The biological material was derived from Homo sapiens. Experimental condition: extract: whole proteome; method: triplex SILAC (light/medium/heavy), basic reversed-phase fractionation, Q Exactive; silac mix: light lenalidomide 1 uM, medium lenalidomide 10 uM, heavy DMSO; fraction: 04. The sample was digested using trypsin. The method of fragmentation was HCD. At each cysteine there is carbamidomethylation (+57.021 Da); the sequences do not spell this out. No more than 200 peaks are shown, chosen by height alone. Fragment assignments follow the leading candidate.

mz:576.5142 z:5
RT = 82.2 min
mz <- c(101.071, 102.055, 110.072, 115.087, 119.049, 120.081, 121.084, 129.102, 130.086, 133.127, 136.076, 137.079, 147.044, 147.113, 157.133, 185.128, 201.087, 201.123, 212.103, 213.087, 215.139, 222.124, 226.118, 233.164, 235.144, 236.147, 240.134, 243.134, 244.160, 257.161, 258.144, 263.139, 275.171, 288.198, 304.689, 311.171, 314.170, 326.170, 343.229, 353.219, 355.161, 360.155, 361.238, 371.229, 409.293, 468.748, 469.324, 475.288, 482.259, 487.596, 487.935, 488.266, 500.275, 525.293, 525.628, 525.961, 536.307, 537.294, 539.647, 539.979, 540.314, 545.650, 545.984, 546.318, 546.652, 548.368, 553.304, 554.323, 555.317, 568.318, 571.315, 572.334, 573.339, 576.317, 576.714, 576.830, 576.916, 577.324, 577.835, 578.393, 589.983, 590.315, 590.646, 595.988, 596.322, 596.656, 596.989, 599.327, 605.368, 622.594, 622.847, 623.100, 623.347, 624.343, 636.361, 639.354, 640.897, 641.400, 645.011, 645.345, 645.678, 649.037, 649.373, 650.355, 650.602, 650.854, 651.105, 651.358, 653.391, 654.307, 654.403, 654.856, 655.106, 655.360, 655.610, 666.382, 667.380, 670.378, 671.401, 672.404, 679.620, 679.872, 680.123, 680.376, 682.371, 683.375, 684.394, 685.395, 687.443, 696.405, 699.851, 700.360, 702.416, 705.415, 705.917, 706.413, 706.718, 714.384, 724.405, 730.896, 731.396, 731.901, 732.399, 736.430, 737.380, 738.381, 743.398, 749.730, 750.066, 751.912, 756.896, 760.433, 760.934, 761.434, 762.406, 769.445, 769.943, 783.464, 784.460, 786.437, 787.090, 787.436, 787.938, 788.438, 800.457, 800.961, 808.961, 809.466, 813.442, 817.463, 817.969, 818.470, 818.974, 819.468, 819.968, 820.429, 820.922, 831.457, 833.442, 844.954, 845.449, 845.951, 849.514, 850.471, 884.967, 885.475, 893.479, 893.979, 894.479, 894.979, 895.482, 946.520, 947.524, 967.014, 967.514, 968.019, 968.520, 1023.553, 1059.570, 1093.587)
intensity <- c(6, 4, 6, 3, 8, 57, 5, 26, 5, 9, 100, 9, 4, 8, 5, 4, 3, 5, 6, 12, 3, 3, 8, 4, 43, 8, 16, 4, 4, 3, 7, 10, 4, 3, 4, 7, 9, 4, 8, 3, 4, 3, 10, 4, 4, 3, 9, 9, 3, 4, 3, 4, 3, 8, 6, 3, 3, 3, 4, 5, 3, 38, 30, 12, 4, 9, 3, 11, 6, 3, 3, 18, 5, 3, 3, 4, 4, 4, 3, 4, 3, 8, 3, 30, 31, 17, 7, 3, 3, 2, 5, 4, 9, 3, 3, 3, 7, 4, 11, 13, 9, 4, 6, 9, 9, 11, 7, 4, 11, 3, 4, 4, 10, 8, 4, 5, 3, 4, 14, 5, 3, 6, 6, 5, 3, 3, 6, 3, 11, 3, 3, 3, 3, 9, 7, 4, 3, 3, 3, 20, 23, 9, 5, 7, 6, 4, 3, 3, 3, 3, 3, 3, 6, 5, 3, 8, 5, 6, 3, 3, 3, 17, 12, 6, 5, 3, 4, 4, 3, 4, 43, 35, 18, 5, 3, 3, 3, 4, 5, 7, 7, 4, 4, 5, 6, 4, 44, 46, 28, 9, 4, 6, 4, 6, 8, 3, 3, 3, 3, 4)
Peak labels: 101.07 [imm. Q], 102.06 [imm. E], 120.08 [imm. F], 121.08 [imm. F isotope], 129.10 [y1-H2O], 130.09 [y1-NH3], 136.08 [imm. Y], 137.08 [imm. Y isotope], 147.11 [y1], 157.13 [int(AL-CO)], 185.13 [int(AL)], 201.09 [int(EA)], 201.12 [int(SL)], 213.09 [int(PD)], 215.14 [int(LE-CO)], 235.14 [a2], 236.15 [a2 isotope], 243.13 [int(LE)], 257.16 [y2-H2O], 258.14 [y2-NH3], 263.14 [b2], 275.17 [y2], 314.17 [int(LEA)], 326.17 [int(PDL)], 360.16 [int(FPD)], 371.23 [y3-NH3], 475.29 [y4], 487.60 [y12+++], 487.94 [y12+++ isotope], 488.27 [y12+++ 2nd isotope], 500.28 [int(EKLE)], 525.29 [y13+++], 525.63 [y13+++ isotope], 525.96 [y13+++ 2nd isotope], 590.32 [y5], 595.99 [y15+++], 596.32 [y15+++ isotope], 596.66 [y15+++ 2nd isotope], 596.99 [y15+++ 3rd isotope], 645.01 [y16+++], 645.35 [y16+++ isotope], 645.68 [y16+++ 2nd isotope], 682.37 [y11++], 724.41 [int(PKRNDI)], 730.90 [y12++], 731.40 [y12++ isotope], 731.90 [y12++ 2nd isotope], 732.40 [y12++ 3rd isotope], 737.38 [y6], 738.38 [y6 isotope], 762.41 [b6], 787.09 [y20+++], 787.44 [y13++], 787.94 [y13++ isotope], 788.44 [y13++ 2nd isotope], 813.44 [b14-H2O++], 833.44 [b7], 844.95 [y14++], 845.45 [y14++ isotope], 845.95 [y14++ 2nd isotope], 850.47 [y7], 884.97 [y15-NH3++], 885.48 [y15-NH3++ isotope], 893.48 [y15++], 893.98 [y15++ isotope], 894.48 [y15++ 2nd isotope], 894.98 [y15++ 3rd isotope], 946.52 [b8], 947.52 [b8 isotope], 967.01 [y16++], 967.51 [y16++ isotope], 968.02 [y16++ 2nd isotope], 968.52 [y16++ 3rd isotope], 1023.55 [y17++], 1093.59 [b9]
Top hit: YVEKLEALFPDLPKRNDIFDSLQK
Certainty: 99%
Elemental formula: C133H208N32O39 | Calculated mass: 2877.5276 Da | Backbone bonds with an ion: 16 of 23 | From protein: Exopolyphosphatase PRUNE1 (PRUNE1, Q86TP1) | Location: 197-220 | Organism: Homo sapiens | Residues the ladder does not order: Y1-V2, E3-K4, L5-E6, K14-D17, S21-L22